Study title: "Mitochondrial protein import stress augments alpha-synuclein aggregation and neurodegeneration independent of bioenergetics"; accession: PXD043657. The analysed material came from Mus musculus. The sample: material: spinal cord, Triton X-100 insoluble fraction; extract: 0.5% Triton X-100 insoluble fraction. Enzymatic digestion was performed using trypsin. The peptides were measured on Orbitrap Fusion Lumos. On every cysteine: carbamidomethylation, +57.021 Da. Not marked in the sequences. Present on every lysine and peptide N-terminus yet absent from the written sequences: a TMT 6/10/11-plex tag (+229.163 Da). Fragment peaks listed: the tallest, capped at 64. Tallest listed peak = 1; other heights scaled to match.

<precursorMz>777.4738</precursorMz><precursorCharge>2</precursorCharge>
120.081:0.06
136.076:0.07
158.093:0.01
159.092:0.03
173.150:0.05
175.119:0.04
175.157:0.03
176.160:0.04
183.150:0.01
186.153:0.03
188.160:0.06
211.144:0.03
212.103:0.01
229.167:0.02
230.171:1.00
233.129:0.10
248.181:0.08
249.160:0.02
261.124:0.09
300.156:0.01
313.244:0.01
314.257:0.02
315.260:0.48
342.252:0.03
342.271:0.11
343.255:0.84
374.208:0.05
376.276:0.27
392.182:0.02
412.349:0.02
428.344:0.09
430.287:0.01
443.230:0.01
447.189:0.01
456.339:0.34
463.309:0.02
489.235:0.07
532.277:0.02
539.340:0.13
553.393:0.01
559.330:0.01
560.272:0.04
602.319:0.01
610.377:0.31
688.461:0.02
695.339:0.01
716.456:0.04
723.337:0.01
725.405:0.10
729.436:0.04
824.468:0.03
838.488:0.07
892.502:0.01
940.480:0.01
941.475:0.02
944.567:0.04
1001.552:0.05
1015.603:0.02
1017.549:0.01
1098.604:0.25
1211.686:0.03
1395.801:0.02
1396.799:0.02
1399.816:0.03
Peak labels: 376.276 (y1), 539.340 (y2), 610.377 (y3), 725.405 (y4), 838.488 (y5), 1001.552 (y6), 1098.604 (y7), 1211.686 (y8), 343.255 (b1), 456.339 (b2), 553.393 (b3), 716.456 (b4), 944.567 (b6), 1015.603 (b7), 315.260 (a1), 428.344 (a2), 688.461 (a4), 183.150 (IP-28 internal), 211.144 (IP internal), 233.129 (PY-28 internal), 261.124 (PY internal), 300.156 (LDA internal), 374.208 (IPY internal), 392.182 (YLD internal), 489.235 (PYLD internal), 560.272 (PYLDA internal), 723.337 (PYLDAY internal), 136.076 (Imm-Y), 230.171 (cleaved tag)
Sequences that fit:
- IIPYLDAYK [very high, 99%]
Calculated monoisotopic mass: 1552.9271 Da
Precursor error: +3.8 ppm
Cleavages seen: 8 of 8
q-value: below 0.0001
Measured neutral mass: 1552.933 Da